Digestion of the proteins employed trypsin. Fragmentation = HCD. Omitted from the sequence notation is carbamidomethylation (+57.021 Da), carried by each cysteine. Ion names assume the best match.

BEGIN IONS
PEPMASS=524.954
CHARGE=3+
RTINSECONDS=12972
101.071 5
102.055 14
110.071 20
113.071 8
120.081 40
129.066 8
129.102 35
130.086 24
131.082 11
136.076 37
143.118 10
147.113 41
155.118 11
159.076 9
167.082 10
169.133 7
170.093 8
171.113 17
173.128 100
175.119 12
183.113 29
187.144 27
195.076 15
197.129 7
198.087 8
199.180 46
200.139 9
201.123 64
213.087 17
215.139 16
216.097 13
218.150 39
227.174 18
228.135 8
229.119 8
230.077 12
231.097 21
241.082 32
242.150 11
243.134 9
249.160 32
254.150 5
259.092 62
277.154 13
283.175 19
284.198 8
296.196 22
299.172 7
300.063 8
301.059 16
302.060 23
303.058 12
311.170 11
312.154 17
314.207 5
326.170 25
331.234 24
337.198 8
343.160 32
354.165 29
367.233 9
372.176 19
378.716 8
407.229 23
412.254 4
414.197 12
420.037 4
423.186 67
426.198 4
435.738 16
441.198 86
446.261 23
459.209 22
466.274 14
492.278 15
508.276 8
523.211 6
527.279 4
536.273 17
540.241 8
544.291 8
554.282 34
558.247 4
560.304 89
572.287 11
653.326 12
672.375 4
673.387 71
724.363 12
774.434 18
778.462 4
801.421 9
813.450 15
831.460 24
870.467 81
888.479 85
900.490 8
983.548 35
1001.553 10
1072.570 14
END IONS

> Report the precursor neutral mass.
1571.840 Da. Working: subtract the proton mass 1.00728 from the m/z, then multiply by 3.

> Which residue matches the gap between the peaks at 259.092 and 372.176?
Spacing 113.084 -> leucine or isoleucine (L/I), residue mass 113.084.

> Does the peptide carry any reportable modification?
No.

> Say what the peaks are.
102.055 a1 | 129.102 y1-H2O | 130.086 y1-NH3 | 131.082 int GT-CO | 143.118 int LG-CO | 147.113 y1 | 159.076 int GT | 171.113 int LG | 187.144 int TL-CO | 197.129 int TL-H2O | 198.087 int GGT-H2O | 199.180 int IL-CO | 200.139 y2-H2O | 201.123 y2-NH3 | 215.139 int TL | 216.097 int GGT | 218.150 y2 | 227.174 int IL | 228.135 int LN | 229.119 int DL | 230.077 int ND | 231.097 a2 | 241.082 b2-H2O | 243.134 int EI | 259.092 b2 | 284.198 int ILG | 314.207 y3-NH3 | 331.234 y3 | 337.198 y6(2+) | 343.160 int LND | 354.165 b3-H2O | 372.176 b3 | 378.716 y7-H2O(2+) | 407.229 y8-H2O(2+) | 414.197 int NDLA | 435.738 y9-H2O(2+) | 441.198 b4-H2O | 446.261 y4 | 459.209 b4 | 492.278 y10-H2O(2+) | 554.282 b5-H2O | 560.304 y5 | 572.287 b5 | 673.387 y6 | 774.434 y7 | 813.450 y8-H2O | 831.460 y8 | 870.467 y9-H2O | 888.479 y9 | 983.548 y10-H2O | 1001.553 y10

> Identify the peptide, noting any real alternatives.
EEISILGGTLNDLAK
Match confidence: confident

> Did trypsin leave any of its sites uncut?
No missed cleavages.

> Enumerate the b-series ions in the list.
b2, b3, b4 and b5.

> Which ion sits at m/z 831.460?
Identity of m/z 831.460: y8 - the last 8 residues (GTLNDLAK), charge 1+.

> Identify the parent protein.
Testis-specific gene 10 protein (TSGA10, Q9BZW7), residues 254 to 268.